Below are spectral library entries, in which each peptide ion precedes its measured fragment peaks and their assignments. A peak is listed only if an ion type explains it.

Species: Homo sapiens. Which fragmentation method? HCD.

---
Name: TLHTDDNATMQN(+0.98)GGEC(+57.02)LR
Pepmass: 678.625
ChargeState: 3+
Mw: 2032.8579
productMz: [101.070, 102.055, 104.053, 110.071, 175.118, 187.144, 260.106, 352.198, 434.691, 448.232, 458.699, 467.702, 476.205, 634.289, 683.297, 691.316, 788.331, 797.334, 806.344, 868.377, 916.377, 917.384, 934.401, 951.412, 969.421, 1065.433, 1100.449]
y: [6, 9, 39, 15, 22, 7, 7, 7, 5, 21, 41, 19, 20, 17, 5, 37, 9, 7, 100, 28, 14, 35, 61, 46, 29, 14, 5]
assignment: ["imm(Q)", "imm(E)", "imm(M)", "imm(H)", "y1+", "a2+", "int(MQ)", "b3+", "b8++", "y3+", "y8-H2O++", "y8++", "b9-H2O++", "y5+", "b6+", "y6+", "y7-H2O+", "b7+", "y7+", "b8+", "y8-H2O+", "y8-NH3+", "y8+", "b9-H2O+", "b9+", "y9+", "b10+"]
Confidence: very strong, 99%

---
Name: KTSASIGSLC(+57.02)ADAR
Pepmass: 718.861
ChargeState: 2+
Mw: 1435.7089
productMz: [131.081, 133.043, 143.118, 158.092, 159.076, 171.113, 175.119, 212.140, 230.150, 246.156, 258.144, 317.181, 347.156, 360.224, 370.209, 388.218, 432.218, 457.242, 475.253, 560.340, 588.335, 592.253, 705.333, 792.365, 849.388, 962.473, 1049.504, 1120.540, 1189.568, 1191.566, 1207.573, 1308.620]
y: [6, 4, 5, 5, 8, 11, 25, 8, 10, 100, 6, 5, 5, 7, 4, 8, 5, 11, 9, 8, 8, 10, 6, 11, 74, 30, 44, 19, 4, 12, 58, 45]
assignment: ["int(SA-CO)", "imm(C(cam))", "int(IG-CO)", "y1-NH3+", "int(SA)", "int(IG)", "y1+", "b2-H2O+", "b2+", "y2+", "int(SIG)", "b3+", "int(TSAS)", "a4+", "b4-H2O+", "b4+", "y4+", "b5-H2O+", "b5+", "a6+", "b6+", "y5+", "y6+", "y7+", "y8+", "y9+", "y10+", "y11+", "y12-H2O+", "b12+", "y12+", "y13+"]
Confidence: very strong, 99%

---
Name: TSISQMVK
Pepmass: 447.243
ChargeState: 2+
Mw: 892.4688
productMz: [129.103, 130.087, 147.113, 161.093, 171.077, 173.129, 189.088, 201.124, 216.099, 228.171, 231.117, 246.182, 260.106, 284.161, 311.172, 329.182, 347.140, 353.202, 359.176, 377.223, 438.237, 460.223, 488.260, 505.283, 574.305, 575.292, 592.314, 687.390, 705.399, 774.423, 792.430]
y: [6, 7, 14, 53, 5, 14, 37, 6, 15, 2, 2, 11, 2, 11, 4, 7, 16, 3, 1, 15, 3, 7, 5, 8, 1, 3, 100, 2, 77, 4, 38]
assignment: ["y1-H2O+", "y1-NH3+", "y1+", "a2+", "b2-H2O+", "int(SI-CO)", "b2+", "int(SI)", "int(SQ)", "y2-H2O+", "int(MV)", "y2+", "int(QM)", "b3-H2O+", "int(ISQ-H2O)", "int(ISQ)", "int(SQM)", "y6++", "int(QMV)", "y3+", "p-H2O++", "int(ISQM)", "y4-NH3+", "y4+", "y5-H2O+", "y5-NH3+", "y5+", "y6-H2O+", "y6+", "y7-H2O+", "y7+"]
Confidence: very strong, 99%

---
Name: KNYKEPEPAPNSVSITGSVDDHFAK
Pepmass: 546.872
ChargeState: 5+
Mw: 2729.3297
productMz: [129.102, 141.102, 147.112, 159.076, 159.112, 169.096, 187.107, 201.123, 212.102, 218.149, 226.118, 227.102, 228.097, 246.108, 281.123, 299.134, 302.170, 365.218, 380.191, 416.202, 445.223, 450.712, 452.557, 459.718, 488.229, 502.275, 520.753, 529.268, 534.303, 538.752, 577.794, 595.293, 617.302, 629.805, 634.815, 638.809, 645.334, 663.342, 669.325, 669.825, 678.331, 732.328, 762.375, 762.875, 831.398, 889.438, 918.428, 957.438, 975.450, 1057.528, 1076.497]
y: [32, 9, 11, 14, 16, 10, 7, 42, 33, 12, 7, 19, 10, 11, 30, 20, 10, 15, 7, 7, 14, 7, 10, 18, 37, 26, 9, 69, 7, 100, 18, 13, 23, 15, 57, 48, 10, 10, 47, 50, 62, 60, 13, 13, 33, 14, 29, 7, 57, 40, 80]
assignment: ["y1-H2O+", "int(PA-CO)", "y1+", "int(TG)", "int(SV-CO)", "int(PA)", "int(SV)", "y2-NH3+", "int(PN)", "y2+", "b2-NH3+", "int(EP)", "int(TGS-H2O)", "int(TGS)", "int(PNS-H2O)", "int(PNS)", "int(SIT)", "y3+", "int(PAPN)", "y7++", "b7++", "y8-H2O++", "b12+++", "y8++", "y9++", "y4+", "b9-NH3++", "b9++", "b4+", "y10++", "b10++", "y11++", "y5+", "y12-H2O++", "b11++", "y12++", "b5-H2O+", "b5+", "b12-H2O++", "b12-H2O++ isotope", "b12++", "y6+", "b14-H2O++", "b14-H2O++ isotope", "y7+", "b7+", "y8+", "y9-H2O+", "y9+", "b9+", "y10+"]
Confidence: very strong, 99%

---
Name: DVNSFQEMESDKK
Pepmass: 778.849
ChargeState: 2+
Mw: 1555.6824
productMz: [120.081, 129.103, 130.087, 147.113, 187.108, 202.083, 215.103, 275.209, 329.146, 388.186, 398.168, 416.179, 477.270, 614.777, 663.290, 671.802, 737.354, 769.853, 770.351, 848.389, 866.397, 976.454, 977.424, 994.456, 1141.519, 1228.555, 1342.604]
y: [18, 25, 15, 18, 100, 16, 39, 32, 22, 7, 21, 14, 28, 13, 14, 33, 27, 10, 11, 10, 30, 10, 25, 32, 31, 32, 25]
assignment: ["imm(F)", "y1-H2O+", "y1-NH3+", "y1+", "a2+", "int(NS)", "b2+", "y2+", "b3+", "a4+", "b4-H2O+", "b4+", "y4+", "y10++", "y11-NH3++", "y11++", "y6+", "p-H2O++", "p-H2O++ isotope", "y7-H2O+", "y7+", "y8-H2O+", "y8-NH3+", "y8+", "y9+", "y10+", "y11+"]
Confidence: very strong, 99%